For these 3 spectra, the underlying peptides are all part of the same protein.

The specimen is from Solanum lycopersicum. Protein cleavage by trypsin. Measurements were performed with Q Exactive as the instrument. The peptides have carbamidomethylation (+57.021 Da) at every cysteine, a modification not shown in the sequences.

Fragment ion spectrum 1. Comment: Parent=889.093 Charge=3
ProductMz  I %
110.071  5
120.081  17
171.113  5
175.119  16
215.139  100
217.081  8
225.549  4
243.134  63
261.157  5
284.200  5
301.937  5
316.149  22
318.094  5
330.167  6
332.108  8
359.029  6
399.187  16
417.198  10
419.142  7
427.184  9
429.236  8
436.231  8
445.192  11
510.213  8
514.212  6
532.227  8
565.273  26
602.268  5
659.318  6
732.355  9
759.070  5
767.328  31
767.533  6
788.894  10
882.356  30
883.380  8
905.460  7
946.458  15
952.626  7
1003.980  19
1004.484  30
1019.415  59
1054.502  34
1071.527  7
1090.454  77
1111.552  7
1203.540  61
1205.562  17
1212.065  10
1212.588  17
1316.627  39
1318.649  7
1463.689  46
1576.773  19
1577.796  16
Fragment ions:
ion	m/z
y(1) +R	175.119
y(3) +FN	436.231
y(4) +E	565.273
y(6) +SD	767.328
y(7) +D	882.356
y(8) +H	1019.415
y(8) 2+	510.213
y(9) +A	1090.454
y(10) +L	1203.540
y(10) 2+	602.268
y(11) +L	1316.627
y(12) +F	1463.689
y(12) 2+	732.355
y(13) +L	1576.773
y(13) 2+	788.894
y(16) 2+ +SDL	946.458
y(17) 2+ +D	1003.980
y(18) 2+ +T	1054.502
y(21) 2+ +SDL	1212.065
b(2) +LE	243.134
b(3) +S	330.167
b(4) +D	445.192
b(6) +LT	659.318
b(4)-H2O	427.184
a(2)	215.139
a(4)	417.198
int(ES)	217.081
int(LF)	261.157
int(SDL)	316.149
int(DSD)	318.094
int(ESD)	332.108
int(TDSD)	419.142
int(SDLL)	429.236
Imm-H	110.071
Imm-F	120.081
y(17) 2+ iso1	1004.484
Possible sequences:
1) LESDLTDSDLLFLLAHDSDEFNR (very high, 99%)

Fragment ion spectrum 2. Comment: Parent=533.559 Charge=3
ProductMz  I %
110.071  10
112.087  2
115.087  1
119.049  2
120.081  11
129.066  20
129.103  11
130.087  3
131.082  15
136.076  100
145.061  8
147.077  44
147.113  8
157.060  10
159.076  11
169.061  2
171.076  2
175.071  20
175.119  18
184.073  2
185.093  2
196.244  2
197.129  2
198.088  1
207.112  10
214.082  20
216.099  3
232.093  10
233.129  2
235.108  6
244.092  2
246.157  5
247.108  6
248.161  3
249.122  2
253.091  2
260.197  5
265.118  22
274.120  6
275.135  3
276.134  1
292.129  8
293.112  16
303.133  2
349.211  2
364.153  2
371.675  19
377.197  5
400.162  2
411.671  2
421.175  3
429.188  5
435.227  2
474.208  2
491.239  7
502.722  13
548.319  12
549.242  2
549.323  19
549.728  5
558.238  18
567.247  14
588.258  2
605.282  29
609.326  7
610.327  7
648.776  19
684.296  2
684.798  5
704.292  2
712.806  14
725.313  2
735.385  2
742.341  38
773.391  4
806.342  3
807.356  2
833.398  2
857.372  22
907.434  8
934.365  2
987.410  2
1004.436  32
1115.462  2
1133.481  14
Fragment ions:
ion	m/z
y(1) +R	175.119
y(2) +A	246.157
y(3) +M	377.197
y(4) +N	491.239
y(5) +N	605.282
y(6) +H	742.341
y(6) 2+	371.675
y(7) +D	857.372
y(7) 2+	429.188
y(8) +F	1004.436
y(8) 2+	502.722
y(9) +E	1133.481
y(9) 2+	567.247
y(10) 2+ +Y	648.776
y(11) 2+ +A	684.296
y(12) 2+ +G	712.806
b(2) +SS	175.071
b(3) +G	232.093
b(4) +A	303.133
y(5)-NH3	588.258
y(6)-NH3	725.313
y(8)-NH3	987.410
y(9)-H2O	1115.462
y(9)-H2O 2+	558.238
y(12)-NH3 2+	704.292
b(2)-H2O	157.060
b(3)-H2O	214.082
a(2)	147.077
a(4)	275.135
int(GA)	129.066
int(SG)	145.061
int(SGA-H2O)	198.088
int(AY-CO)	207.112
int(SGA)	216.099
int(AY)	235.108
int(DH)	253.091
int(YE-CO)	265.118
int(GAY)	292.129
int(YE)	293.112
int(AYE)	364.153
int(FDH)	400.162
int(GAYE)	421.175
Imm-H	110.071
Imm-R-NH3	112.087
Imm-F	120.081
Imm-Y	136.076
Possible sequences:
1) SSGAYEFDHNNMAR (very high, 99%)

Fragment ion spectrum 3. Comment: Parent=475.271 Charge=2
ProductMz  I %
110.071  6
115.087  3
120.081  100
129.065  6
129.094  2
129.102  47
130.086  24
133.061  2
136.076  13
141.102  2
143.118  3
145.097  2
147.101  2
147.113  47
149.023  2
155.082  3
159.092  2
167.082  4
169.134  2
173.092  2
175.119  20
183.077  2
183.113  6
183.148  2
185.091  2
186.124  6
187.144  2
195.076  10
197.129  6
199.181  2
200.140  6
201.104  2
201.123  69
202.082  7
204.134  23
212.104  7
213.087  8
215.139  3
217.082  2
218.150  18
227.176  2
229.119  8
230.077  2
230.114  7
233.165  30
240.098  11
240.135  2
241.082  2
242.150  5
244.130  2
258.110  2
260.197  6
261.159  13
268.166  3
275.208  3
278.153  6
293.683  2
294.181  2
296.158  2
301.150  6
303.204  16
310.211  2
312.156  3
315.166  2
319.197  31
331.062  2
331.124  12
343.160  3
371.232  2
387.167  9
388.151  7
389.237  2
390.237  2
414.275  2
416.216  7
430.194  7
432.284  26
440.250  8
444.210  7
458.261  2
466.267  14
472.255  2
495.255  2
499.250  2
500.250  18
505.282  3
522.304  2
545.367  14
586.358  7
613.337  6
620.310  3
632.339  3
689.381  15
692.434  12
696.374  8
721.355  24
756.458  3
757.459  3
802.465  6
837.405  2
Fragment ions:
ion	m/z
y(1) +K	147.113
y(2) +A	218.150
y(3) +T	319.197
y(4) +I	432.284
y(5) +L	545.367
y(6) +F	692.434
b(2) +QE	258.110
y(1)-H2O	129.102
y(1)-NH3	130.086
y(2)-H2O	200.140
y(2)-NH3	201.123
y(4)-H2O	414.275
b(2)-H2O	240.098
b(2)-NH3	241.082
b(3)-H2O	387.167
b(3)-NH3	388.151
b(4)-H2O	500.250
b(5)-H2O	613.337
a(2)	230.114
parent-H2O 2+	466.267
int(TA-CO)	145.097
int(TA-H2O)	155.082
int(TA)	173.092
int(IT-CO)	187.144
int(IT-H2O)	197.129
int(LI-CO)	199.181
int(IT)	215.139
int(LI)	227.176
int(FL-CO)	233.165
int(FL)	261.159
Imm-F	120.081
Possible sequences:
1) QEFLITAK (very high, 99%)

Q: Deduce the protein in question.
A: Peptidase M1 alanyl aminopeptidase C-terminal domain-containing protein (A0A3Q7HW79).

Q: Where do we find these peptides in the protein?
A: LESDLTDSDLLFLLAHDSDEFNR (166-188), QEFLITAK (278-285), SSGAYEFDHNNMAR (289-302).

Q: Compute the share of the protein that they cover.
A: Coverage by residue: 45 of 494 (9%).